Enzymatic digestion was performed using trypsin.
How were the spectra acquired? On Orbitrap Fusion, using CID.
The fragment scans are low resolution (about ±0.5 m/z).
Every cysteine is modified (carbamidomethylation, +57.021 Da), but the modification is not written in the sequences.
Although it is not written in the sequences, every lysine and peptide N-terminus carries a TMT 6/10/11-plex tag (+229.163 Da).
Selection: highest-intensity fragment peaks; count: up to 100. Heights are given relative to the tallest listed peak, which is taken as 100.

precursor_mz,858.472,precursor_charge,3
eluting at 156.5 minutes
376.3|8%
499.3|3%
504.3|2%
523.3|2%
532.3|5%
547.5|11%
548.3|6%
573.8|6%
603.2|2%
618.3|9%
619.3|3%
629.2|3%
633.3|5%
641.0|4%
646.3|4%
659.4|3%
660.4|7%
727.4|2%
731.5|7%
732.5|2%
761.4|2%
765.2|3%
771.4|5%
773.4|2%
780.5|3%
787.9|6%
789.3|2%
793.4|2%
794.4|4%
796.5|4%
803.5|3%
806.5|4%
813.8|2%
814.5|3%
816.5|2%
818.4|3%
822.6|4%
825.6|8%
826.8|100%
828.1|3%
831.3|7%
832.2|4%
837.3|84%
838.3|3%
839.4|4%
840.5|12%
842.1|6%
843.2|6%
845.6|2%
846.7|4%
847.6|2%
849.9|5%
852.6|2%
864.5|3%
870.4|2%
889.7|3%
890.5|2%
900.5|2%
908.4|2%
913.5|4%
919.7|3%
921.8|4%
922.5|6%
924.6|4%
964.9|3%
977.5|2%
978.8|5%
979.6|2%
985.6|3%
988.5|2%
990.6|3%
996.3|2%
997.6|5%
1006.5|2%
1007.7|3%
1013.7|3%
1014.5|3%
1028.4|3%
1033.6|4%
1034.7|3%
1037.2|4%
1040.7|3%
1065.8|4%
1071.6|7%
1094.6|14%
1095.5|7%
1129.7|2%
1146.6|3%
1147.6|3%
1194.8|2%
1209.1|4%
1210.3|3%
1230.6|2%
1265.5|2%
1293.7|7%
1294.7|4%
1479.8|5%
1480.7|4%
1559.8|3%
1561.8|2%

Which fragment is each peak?
376.3 is y1 | 547.5 is y3 | 618.3 is y4 | 619.3 is y4 M+1 | 659.4 is b5 | 731.5 is y5 | 732.5 is y5 M+1 | 806.5 is b6 | 979.6 is y7-H2O | 997.6 is y7 | 1033.6 is b8 | 1034.7 is b8 M+1 | 1037.2 is y16^2+ | 1094.6 is y8 | 1095.5 is y8 M+1 | 1146.6 is b9 | 1147.6 is b9 M+1 | 1293.7 is b10 | 1294.7 is b10 M+1 | 1479.8 is b11 | 1480.7 is b11 M+1

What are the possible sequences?
#1 TLGSAFLNIM(ox)WPHEIANGK - 99%

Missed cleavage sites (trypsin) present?
Count: 0.